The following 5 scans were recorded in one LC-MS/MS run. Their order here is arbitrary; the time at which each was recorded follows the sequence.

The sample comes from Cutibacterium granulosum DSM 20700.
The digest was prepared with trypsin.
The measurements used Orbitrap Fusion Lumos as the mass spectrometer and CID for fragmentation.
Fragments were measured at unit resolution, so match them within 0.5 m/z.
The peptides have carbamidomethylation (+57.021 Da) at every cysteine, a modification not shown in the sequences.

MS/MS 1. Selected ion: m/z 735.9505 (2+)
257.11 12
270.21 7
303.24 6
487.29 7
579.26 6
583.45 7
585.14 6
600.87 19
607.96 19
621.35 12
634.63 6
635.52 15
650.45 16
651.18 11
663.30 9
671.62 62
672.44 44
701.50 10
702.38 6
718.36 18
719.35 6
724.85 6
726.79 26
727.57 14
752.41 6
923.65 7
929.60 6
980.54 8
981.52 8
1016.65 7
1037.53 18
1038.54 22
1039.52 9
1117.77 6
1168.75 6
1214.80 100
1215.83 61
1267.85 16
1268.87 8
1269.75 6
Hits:
1. KKPTSEVTIALVGK (99%)
Interpreted peaks:
| m/z | ion |
|---|---|
| 303.24 | y3 |
| 487.29 | y5 |
| 701.50 | y7 |
| 929.60 | y9 |
| 1016.65 | y10 |
| 1117.77 | y11 |
| 1214.80 | y12 |
| 607.96 | y12 2+ |
| 257.11 | b2 |
| 671.62 | b6 |
| 1168.75 | b11 |
| 585.14 | b11 2+ |
| 1267.85 | b12 |
| 634.63 | b12 2+ |
| 583.45 | y6-NH3 |
| 752.41 | b7-H2O |
| 1037.53 | b10-H2O |
| 1038.54 | b10-NH3 |
| 663.30 | b13 2+ or y13-H2O 2+ |
| 726.79 | prec-H2O 2+ |
| 1039.52 | b10-NH3 iso1 |
| 1215.83 | y12 iso1 |
| 1268.87 | b12 iso1 |
tR = 27.9 min

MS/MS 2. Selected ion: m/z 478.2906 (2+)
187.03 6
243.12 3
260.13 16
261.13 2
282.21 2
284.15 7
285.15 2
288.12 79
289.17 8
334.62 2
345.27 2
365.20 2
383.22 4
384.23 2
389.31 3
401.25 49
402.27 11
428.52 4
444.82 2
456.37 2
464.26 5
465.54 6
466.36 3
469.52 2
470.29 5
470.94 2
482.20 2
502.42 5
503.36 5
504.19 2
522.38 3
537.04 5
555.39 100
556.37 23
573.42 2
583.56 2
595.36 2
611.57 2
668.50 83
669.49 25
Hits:
1. TWLPLGLR (90%)
Interpreted peaks:
| m/z | ion |
|---|---|
| 345.27 | y3 |
| 555.39 | y5 |
| 668.50 | y6 |
| 288.12 | b2 |
| 401.25 | b3 |
| 383.22 | b3-H2O |
| 260.13 | a2 |
| 402.27 | b3 iso1 |
| 556.37 | y5 iso1 |
| 669.49 | y6 iso1 |
tR = 60.1 min

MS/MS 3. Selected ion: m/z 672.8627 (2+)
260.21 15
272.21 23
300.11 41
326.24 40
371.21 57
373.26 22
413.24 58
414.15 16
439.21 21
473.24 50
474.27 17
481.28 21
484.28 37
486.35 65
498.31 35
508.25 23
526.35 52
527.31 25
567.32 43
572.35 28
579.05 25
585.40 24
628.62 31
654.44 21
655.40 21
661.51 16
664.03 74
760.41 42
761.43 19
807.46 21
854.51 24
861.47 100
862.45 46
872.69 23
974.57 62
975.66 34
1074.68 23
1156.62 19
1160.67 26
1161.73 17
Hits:
1. IAGELTSTVFHVA (99%)
Interpreted peaks:
| m/z | ion |
|---|---|
| 326.24 | y3 |
| 473.24 | y4 |
| 572.35 | y5 |
| 760.41 | y7 |
| 861.47 | y8 |
| 974.57 | y9 |
| 1160.67 | y11 |
| 371.21 | b4 |
| 484.28 | b5 |
| 585.40 | b6 |
| 1156.62 | b11 |
| 579.05 | b11 2+ |
| 628.62 | b12 2+ |
| 655.40 | y6-H2O |
| 567.32 | b6-H2O |
| 654.44 | b7-H2O |
| 854.51 | b9-H2O |
| 664.03 | prec-H2O 2+ |
| 474.27 | y4 iso1 |
| 761.43 | y7 iso1 |
| 862.45 | y8 iso1 |
| 975.66 | y9 iso1 |
| 1161.73 | y11 iso1 |
tR = 56.6 min

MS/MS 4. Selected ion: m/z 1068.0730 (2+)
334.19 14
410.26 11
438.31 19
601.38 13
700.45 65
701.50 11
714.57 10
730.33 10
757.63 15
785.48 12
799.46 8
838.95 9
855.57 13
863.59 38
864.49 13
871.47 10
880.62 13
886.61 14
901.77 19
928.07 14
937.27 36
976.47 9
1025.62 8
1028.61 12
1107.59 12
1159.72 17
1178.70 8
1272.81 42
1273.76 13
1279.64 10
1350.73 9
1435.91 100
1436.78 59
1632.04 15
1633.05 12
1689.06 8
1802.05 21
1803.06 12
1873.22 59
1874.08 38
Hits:
1. RPDVFGITAAMLYPVGLAPF (99%)
Interpreted peaks:
| m/z | ion |
|---|---|
| 334.19 | y3 |
| 700.45 | y7 |
| 863.59 | y8 |
| 976.47 | y9 |
| 1107.59 | y10 |
| 1178.70 | y11 |
| 1350.73 | y13 |
| 785.48 | b7 |
| 886.61 | b8 |
| 1028.61 | b10 |
| 1159.72 | b11 |
| 1272.81 | b12 |
| 1435.91 | b13 |
| 1632.04 | b15 |
| 1689.06 | b16 |
| 1802.05 | b17 |
| 901.77 | b17 2+ |
| 1873.22 | b18 |
| 937.27 | b18 2+ |
| 757.63 | a7 |
| 701.50 | y7 iso1 |
| 864.49 | y8 iso1 |
| 1273.76 | b12 iso1 |
| 1436.78 | b13 iso1 |
| 1633.05 | b15 iso1 |
| 1803.06 | b17 iso1 |
| 1874.08 | b18 iso1 |
tR = 81.0 min

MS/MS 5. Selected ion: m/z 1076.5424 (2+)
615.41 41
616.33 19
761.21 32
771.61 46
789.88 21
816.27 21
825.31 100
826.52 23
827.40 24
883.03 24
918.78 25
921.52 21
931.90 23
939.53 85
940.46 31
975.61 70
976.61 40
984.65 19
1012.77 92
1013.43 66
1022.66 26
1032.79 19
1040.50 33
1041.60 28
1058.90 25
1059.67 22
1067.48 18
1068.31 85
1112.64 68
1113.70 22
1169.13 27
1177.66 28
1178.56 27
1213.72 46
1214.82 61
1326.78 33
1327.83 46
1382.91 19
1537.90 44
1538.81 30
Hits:
1. GMSLDAGGHLTHGFRPNISGK (99%)
Interpreted peaks:
| m/z | ion |
|---|---|
| 615.41 | y6 |
| 771.61 | y7 |
| 918.78 | y8 |
| 975.61 | y9 |
| 1112.64 | y10 |
| 1213.72 | y11 |
| 1326.78 | y12 |
| 761.21 | y14 2+ |
| 825.31 | y16 2+ |
| 939.53 | b10 |
| 1040.50 | b11 |
| 1177.66 | b12 |
| 1537.90 | b15 |
| 921.52 | b10-H2O |
| 1022.66 | b11-H2O |
| 1067.48 | prec-H2O 2+ |
| 616.33 | y6 iso1 |
| 940.46 | b10 iso1 |
| 976.61 | y9 iso1 |
| 1113.70 | y10 iso1 |
| 1538.81 | b15 iso1 |
tR = 40.8 min